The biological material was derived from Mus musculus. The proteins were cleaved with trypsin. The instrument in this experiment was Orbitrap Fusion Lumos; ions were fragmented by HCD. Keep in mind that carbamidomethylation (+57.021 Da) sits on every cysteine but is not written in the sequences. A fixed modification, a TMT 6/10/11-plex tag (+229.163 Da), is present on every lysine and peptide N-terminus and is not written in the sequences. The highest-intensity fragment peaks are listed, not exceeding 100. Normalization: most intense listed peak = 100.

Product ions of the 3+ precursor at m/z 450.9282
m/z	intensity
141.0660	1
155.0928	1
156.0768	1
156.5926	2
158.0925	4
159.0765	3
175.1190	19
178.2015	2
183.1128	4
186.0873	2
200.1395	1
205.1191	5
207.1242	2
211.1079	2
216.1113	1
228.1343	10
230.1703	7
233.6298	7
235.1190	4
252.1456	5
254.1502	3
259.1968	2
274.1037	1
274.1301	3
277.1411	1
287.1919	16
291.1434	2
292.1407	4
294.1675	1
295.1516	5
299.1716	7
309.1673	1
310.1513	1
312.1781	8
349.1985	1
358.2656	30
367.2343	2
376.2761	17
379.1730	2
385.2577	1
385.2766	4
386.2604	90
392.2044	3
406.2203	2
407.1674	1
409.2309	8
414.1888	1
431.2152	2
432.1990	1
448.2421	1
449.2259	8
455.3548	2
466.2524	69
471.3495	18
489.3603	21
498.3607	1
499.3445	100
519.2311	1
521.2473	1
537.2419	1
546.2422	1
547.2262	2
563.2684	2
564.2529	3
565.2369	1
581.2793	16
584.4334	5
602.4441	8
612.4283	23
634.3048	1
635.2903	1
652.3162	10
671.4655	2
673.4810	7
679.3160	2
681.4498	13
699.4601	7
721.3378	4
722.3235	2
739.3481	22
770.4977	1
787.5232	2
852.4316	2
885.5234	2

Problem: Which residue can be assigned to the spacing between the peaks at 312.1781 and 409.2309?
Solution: Peak-to-peak difference 97.0528; matches proline (P), residue mass 97.0528.

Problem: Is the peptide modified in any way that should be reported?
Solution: No, none to report.

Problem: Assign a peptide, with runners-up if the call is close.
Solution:
1) GVLLSADGPHR - 0.99

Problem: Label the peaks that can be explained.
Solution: {"y1": 175.12, "y2": 312.18, "y2^2+": 156.59, "y3": 409.23, "y3^2+": 205.12, "y4": 466.25, "y4^2+": 233.63, "y5": 581.28, "y5^2+": 291.14, "y6": 652.32, "y7": 739.35, "y8": 852.43, "b1": 287.19, "b2": 386.26, "b3": 499.34, "b4": 612.43, "b5": 699.46, "b6": 770.50, "b7": 885.52, "y1-NH3": 158.09, "y2-H2O": 294.17, "y2-NH3": 295.15, "y3-NH3": 392.20, "y4-H2O": 448.24, "y4-NH3": 449.23, "y5-H2O": 563.27, "y5-NH3": 564.25, "y6-H2O": 634.30, "y6-NH3": 635.29, "y7-H2O": 721.34, "y7-NH3": 722.32, "b5-H2O": 681.45, "a1": 259.20, "a2": 358.27, "a3": 471.35, "a4": 584.43, "a5": 671.47, "internal SA-H2O": 141.07, "internal SA": 159.08, "internal PH-CO": 207.12, "internal PH": 235.12, "internal SAD": 274.10, "internal GPH": 292.14, "internal DGPH": 407.17, "cleaved tag": 230.17}

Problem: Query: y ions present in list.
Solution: y1, y2, y3, y4, y5, y6, y7 and y8.